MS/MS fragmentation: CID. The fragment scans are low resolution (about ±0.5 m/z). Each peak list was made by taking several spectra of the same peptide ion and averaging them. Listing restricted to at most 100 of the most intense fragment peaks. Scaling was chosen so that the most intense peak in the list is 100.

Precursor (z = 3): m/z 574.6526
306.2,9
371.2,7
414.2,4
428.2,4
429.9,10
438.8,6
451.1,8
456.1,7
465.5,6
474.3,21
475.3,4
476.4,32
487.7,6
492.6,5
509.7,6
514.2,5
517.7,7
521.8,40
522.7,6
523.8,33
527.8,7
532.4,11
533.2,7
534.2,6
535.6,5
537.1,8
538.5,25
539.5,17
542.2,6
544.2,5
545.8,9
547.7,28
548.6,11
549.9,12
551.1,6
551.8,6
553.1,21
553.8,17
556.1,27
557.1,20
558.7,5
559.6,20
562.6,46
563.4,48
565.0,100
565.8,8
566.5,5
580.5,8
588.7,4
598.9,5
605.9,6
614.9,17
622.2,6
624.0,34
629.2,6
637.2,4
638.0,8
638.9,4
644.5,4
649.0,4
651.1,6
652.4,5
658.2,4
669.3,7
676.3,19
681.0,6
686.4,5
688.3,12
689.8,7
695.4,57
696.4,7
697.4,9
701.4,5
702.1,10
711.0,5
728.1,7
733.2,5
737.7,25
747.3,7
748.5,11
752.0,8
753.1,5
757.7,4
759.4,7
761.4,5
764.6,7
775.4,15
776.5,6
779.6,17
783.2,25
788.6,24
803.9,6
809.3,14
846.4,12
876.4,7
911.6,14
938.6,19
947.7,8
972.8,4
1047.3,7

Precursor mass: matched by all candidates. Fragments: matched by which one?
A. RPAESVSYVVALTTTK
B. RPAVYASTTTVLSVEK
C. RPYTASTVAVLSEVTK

RPYTASTVAVLSEVTK, option C.

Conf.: confident, 99%
Annotation:
b8-H2O++ 429.9
b9++ 474.3
y4 476.4
y10++ or b10++ 523.8
y5 563.4
b11++ 580.5
b12-H2O++ 614.9
b12++ 624.0
y6 or b6 676.3
b13++ 688.3
y7 775.4
y7 isotope 776.5
b15-H2O++ 779.6
b15++ 788.6
y8 846.4
b8 876.4